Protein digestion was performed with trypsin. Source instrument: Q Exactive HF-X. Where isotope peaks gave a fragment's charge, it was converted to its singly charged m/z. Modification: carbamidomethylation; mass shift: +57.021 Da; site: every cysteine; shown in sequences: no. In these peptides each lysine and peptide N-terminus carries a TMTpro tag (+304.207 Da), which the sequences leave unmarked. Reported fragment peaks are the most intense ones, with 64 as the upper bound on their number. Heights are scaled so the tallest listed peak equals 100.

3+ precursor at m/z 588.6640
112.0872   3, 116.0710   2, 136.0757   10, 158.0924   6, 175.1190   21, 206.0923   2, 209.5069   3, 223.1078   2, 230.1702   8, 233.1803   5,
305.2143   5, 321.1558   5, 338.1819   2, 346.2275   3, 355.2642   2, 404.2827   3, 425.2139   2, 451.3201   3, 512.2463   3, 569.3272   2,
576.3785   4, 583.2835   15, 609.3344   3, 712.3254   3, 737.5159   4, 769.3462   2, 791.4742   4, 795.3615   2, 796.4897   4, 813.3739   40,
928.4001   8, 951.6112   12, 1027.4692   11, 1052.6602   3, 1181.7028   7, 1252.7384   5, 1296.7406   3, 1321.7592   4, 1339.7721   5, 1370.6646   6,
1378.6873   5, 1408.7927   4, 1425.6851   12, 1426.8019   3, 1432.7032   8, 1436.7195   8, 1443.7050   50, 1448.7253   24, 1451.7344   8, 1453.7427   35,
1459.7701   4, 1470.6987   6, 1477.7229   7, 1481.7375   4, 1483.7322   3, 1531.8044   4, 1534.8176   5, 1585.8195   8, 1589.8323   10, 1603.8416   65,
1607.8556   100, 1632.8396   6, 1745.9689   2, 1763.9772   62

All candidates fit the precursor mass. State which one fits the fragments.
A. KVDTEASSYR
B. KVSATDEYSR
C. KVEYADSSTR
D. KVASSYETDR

(A)
How many b and y ions does each candidate match? 16 for A, 6 for B, 4 for C and 4 for D.

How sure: high, 99%
Marked peaks: y1 175.1190, y2 338.1819, y3 425.2139, y4 512.2463, y5 583.2835, y6 712.3254, y7 813.3739, y8 928.4001, y9 1027.4692, b1 737.5159, b3 951.6112, b4 1052.6602, b5 1181.7028, b6 1252.7384, b7 1339.7721, b8 1426.8019, y1-NH3 158.0924, y2-NH3 321.1558, y7-H2O 795.3615, b7-H2O 1321.7592, b8-H2O 1408.7927, prec 1763.9772, immonium R-NH3 112.0872, immonium Y 136.0757, cleaved tag 305.2143